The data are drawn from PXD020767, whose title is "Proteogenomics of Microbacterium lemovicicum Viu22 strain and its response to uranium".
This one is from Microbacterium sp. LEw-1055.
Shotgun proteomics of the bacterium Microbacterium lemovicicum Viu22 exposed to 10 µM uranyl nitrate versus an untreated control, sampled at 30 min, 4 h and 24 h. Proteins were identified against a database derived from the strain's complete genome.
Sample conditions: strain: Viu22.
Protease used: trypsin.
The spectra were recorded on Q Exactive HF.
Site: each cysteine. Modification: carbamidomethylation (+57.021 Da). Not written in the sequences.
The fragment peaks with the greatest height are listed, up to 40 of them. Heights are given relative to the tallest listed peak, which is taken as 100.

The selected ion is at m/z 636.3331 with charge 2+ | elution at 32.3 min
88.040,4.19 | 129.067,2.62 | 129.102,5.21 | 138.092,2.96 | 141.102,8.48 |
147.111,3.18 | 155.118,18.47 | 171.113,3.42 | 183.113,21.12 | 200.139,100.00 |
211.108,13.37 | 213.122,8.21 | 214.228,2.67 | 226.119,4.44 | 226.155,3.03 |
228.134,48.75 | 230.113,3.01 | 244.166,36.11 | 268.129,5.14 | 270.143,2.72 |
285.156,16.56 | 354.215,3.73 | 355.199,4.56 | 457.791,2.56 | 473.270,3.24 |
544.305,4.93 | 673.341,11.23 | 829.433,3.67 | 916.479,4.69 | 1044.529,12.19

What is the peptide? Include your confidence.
{"NLGASGVEATQPK": "99%"}

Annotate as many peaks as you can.
internal GA at 129.07 | y1-H2O at 129.10 | y1 at 147.11 | internal LG at 171.11 | a2 at 200.14 | b2-NH3 at 211.11 | internal QP at 226.12 | y2-H2O at 226.16 | b2 at 228.13 | internal TQ at 230.11 | y2 at 244.17 | b3-NH3 at 268.13 | b3 at 285.16 | y3-H2O at 354.22 | y3-NH3 at 355.20 | y4 at 473.27 | y5 at 544.31 | y6 at 673.34 | y8 at 829.43 | y9 at 916.48 | y11 at 1044.53

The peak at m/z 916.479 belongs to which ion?
m/z 916.479 = y9; the last 9 residues (SGVEATQPK), charge 1+.

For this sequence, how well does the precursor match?
Error -0.1 ppm vs. calculated m/z 636.3331.

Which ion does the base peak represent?
Ion a2 is the peak at m/z 200.139: the first 2 residues (NL), charge 1+, minus CO.

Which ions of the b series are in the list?
b2 and b3.